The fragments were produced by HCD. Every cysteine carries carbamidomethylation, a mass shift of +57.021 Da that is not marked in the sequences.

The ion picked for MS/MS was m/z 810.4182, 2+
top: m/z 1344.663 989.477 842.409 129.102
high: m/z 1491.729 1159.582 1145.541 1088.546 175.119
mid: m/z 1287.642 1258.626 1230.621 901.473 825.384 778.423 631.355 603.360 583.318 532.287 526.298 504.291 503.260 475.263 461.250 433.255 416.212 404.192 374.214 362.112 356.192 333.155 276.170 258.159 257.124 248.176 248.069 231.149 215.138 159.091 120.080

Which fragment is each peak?
842.409 y7
1344.663 y13
989.477 y8
1159.582 y10
1491.729 y14
1088.546 y9
175.119 y1
631.355 b7
1287.642 y12
532.287 b6
433.255 a5
503.260 y4
374.214 y3
603.360 a7
778.423 b8
1230.621 y11
276.170 b2
461.250 b5
257.124 internal GGAA
825.384 y7-NH3
333.155 internal FGGA
504.291 a6
120.080 immonium F
258.159 b2-H2O
248.176 a2

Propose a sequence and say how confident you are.
KFGGAAVFPNQEQAR - secure
Likely interfering peptide: SCNLDEQQELVER [z=2] - b2 248.069, b3 362.112, y7 901.473, y9 1145.541, y10 1258.626